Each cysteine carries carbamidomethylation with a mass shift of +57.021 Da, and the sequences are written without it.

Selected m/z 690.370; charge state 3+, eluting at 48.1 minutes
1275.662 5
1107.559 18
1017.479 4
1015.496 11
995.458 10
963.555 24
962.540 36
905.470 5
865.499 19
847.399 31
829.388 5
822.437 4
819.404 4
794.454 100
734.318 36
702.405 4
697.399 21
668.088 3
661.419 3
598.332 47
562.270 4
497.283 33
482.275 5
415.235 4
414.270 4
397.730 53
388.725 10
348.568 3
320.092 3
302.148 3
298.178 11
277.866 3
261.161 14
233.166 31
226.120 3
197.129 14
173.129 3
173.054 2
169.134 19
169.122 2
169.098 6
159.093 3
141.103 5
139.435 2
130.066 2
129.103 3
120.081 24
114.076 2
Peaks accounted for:
120.081 Imm-F
141.103 int(PA-CO)
169.098 int(PA)
169.134 int(PV-CO)
197.129 int(PV)
226.120 int(PQ)
233.166 a2
261.161 b2
298.178 int(PVT)
302.148 int(PGF)
320.092 int(M[Oxidation]GD)
388.725 y7-H2O^2
397.730 y7^2
415.235 b4
497.283 y4
562.270 int(PGFLM[Oxidation])
598.332 y5
697.399 y6
794.454 y7
865.499 y8
962.540 y9
1107.559 b10
Call: FLPGFLM[Oxidation]GDLPAPVTPQPR (99%)
Chemical formula: C97H149N23O25S | Calculated mass: 2068.0816 Da | Matched intensity: 73% | Protein: Nucleoporin NUP35 (NUP35, Q8NFH5) | Residues: 34-52 | Taxon: Homo sapiens | Order taken from the database: F1-L2, P3-G4, F5-L10, P16-R19

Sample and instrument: This one is from Homo sapiens. The peptide ions were fragmented by HCD.